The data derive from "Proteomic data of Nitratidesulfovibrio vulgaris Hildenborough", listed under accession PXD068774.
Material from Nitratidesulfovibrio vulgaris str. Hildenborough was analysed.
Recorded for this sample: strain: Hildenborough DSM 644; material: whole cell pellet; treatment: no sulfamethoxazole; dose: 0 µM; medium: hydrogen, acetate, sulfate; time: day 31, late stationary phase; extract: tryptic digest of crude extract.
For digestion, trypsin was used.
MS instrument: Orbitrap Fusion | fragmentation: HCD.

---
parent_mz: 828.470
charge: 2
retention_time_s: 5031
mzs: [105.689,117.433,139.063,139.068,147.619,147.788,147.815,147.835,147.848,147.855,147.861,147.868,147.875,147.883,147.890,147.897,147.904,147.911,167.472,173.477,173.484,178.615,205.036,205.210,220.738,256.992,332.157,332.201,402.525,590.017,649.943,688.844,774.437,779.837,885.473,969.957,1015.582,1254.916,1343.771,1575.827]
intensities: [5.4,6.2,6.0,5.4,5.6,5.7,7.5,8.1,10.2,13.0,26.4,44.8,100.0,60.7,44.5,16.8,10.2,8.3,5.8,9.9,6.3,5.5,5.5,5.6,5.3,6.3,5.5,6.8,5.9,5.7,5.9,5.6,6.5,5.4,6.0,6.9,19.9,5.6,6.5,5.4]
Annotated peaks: [(774.437, "y8+"), (1015.582, "y10+ +IQ"), (1343.771, "y13+ +NTL"), (885.473, "y9-NH3+")]
Candidate: QAINTLIQGSAADIIK [weak, 60%]
Precursor neutral mass: 1654.925 Da